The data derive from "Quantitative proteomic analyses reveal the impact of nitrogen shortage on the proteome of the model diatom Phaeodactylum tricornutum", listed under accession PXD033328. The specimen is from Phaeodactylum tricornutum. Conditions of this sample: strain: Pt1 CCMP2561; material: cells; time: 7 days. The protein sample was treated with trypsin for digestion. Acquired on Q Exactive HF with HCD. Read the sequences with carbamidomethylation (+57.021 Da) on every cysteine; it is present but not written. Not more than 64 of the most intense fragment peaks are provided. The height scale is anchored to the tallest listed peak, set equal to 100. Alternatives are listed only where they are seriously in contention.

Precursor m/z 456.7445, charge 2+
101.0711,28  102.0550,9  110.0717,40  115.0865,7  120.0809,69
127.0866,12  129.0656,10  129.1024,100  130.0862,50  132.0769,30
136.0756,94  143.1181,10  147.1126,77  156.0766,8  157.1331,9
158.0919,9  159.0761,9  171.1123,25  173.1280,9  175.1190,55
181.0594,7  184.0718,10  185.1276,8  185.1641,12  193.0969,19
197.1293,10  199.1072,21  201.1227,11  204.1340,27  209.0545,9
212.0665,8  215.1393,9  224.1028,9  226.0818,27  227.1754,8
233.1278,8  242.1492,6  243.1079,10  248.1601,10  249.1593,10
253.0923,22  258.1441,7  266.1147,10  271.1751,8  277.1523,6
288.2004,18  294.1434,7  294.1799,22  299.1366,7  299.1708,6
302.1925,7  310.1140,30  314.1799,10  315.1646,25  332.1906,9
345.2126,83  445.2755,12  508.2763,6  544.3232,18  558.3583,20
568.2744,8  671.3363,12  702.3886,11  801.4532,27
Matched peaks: 147.1126 -> y1 +K; 248.1601 -> y2 +T; 345.2126 -> y3 +P; 508.2763 -> y4 +Y; 671.3363 -> y5 +Y; 129.0656 -> b2 +GA; 242.1492 -> b3 +I; 568.2744 -> b5 +YY; 129.1024 -> y1-H2O; 130.0862 -> y1-NH3; 101.0711 -> a2; 136.0756 -> Y immonium
Candidate sequences:
- GAIYYPTK - 99%
Chemical formula: C44H65N9O12; Cleavages seen: 6 of 7; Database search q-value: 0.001; Protein: Uncharacterized protein (PHATRDRAFT_48974, B7G929); Location: 298-305